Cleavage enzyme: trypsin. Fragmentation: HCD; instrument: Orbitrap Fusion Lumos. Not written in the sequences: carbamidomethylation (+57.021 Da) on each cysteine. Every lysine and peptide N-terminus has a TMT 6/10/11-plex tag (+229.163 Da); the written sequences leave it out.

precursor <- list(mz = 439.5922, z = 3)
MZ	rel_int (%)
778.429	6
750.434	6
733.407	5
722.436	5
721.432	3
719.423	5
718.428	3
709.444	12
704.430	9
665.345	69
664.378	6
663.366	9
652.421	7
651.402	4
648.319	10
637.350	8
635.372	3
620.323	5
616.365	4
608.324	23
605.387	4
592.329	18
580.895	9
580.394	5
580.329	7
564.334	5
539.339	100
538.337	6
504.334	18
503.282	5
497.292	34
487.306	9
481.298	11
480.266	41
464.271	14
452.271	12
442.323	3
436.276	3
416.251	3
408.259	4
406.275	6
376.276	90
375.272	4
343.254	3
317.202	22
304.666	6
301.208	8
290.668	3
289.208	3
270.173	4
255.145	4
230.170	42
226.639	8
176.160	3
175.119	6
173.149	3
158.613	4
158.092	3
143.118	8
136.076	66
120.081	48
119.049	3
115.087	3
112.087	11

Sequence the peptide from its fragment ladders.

At charge 3+, a precursor m/z of 439.5922 gives a neutral mass of 1315.755 Da.

From a start of water plus a proton (19.018), the y ions read from the C-terminal end:
y1 376.276: +357.258 = K(+229.16)
y2 539.339: +163.063 = Y
y3 652.421: +113.082 = L/I
y4 709.444: +57.023 = G
Last y ion to whole peptide (MH+): 607.32 = unidentified residues

b ladder (N-terminus first), start = proton (1.007):
b1 317.202: +316.195 = S with the terminal +229.16
b2 480.266: +163.064 = Y
b3 608.324: +128.058 = Q
b4 665.345: +57.021 = G
b5 778.429: +113.084 = L/I
Final b -> MH+ less water: 520.32 = possibly K(+229.16) + Y

SYQGLYK matches; calculated mass 1315.754 Da. Note that the steps do not separate L from I.

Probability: 99%
Explained peaks:
imm. Y	136.076
whole tag	230.170
y2++	270.173
a1+	289.208
b1+	317.202
y1+	376.276
a2+	452.271
b2+	480.266
y2+	539.339
a3+	580.329
b3+	608.324
a4+	637.350
b4-NH3+	648.319
y3+	652.421
b4+	665.345
y4+	709.444
a5+	750.434
b5+	778.429
Likely interfering peptide: AYQAFQK (3+), giving b2+ 464.271, y2+ 504.334, b3+ 592.329, y3+ 651.402, b4+ 663.366, y4+ 722.436